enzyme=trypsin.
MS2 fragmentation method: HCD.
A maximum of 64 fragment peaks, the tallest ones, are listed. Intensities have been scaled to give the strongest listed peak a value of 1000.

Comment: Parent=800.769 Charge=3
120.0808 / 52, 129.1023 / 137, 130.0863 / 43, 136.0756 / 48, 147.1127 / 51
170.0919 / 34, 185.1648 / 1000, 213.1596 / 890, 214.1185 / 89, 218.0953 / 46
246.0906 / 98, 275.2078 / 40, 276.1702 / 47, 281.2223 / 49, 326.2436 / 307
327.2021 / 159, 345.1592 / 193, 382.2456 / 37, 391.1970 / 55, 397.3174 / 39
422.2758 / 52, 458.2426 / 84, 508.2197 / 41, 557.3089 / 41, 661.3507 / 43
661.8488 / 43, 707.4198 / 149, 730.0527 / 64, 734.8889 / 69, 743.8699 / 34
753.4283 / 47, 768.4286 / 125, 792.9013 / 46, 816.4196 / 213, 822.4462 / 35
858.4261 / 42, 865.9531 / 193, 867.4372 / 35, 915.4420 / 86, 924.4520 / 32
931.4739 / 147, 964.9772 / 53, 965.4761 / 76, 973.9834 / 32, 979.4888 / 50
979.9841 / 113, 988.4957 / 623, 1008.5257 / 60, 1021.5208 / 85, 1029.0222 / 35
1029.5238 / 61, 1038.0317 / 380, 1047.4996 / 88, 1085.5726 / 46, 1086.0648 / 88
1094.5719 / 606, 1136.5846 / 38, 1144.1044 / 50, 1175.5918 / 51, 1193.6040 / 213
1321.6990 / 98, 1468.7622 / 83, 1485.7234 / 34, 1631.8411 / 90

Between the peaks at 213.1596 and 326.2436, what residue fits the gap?
The step is 113.0840; leucine or isoleucine (L/I) has residue mass 113.0841 and matches it.

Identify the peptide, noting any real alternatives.
LVLVNMVYFKGQWDREFKK
Probability correct: 99%
Other possibilities: none

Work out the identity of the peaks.
ion	m/z
imm F	120.0808
y(1)-H2O+	129.1023
y(1)-NH3+	130.0863
imm Y	136.0756
y(1)+	147.1127
a(2)+	185.1648
b(2)+	213.1596
int(VN)	214.1185
int(NM-CO)	218.0953
int(NM)	246.0906
y(2)+	275.2078
int(FK)	276.1702
b(3)+	326.2436
int(LVN)	327.2021
int(VNM)	345.1592
y(3)+	422.2758
int(LVNM)	458.2426
int(NMVY)	508.2197
y(10)++	661.3507
y(10)++ 13C	661.8488
y(5)+	707.4198
y(17)+++	730.0527
y(11)++	734.8889
y(12)++	816.4196
y(6)+	822.4462
y(13)++	865.9531
y(14)++	931.4739
y(15)-H2O++	979.4888
y(15)-NH3++	979.9841
y(15)++	988.4957
y(7)+	1008.5257
y(16)-H2O++	1029.0222
y(16)-NH3++	1029.5238
y(16)++	1038.0317
y(17)-H2O++	1085.5726
y(17)-NH3++	1086.0648
y(17)++	1094.5719
y(8)+	1136.5846
y(18)++	1144.1044
y(9)-H2O+	1175.5918
y(9)+	1193.6040
y(10)+	1321.6990
y(11)+	1468.7622
y(12)+	1631.8411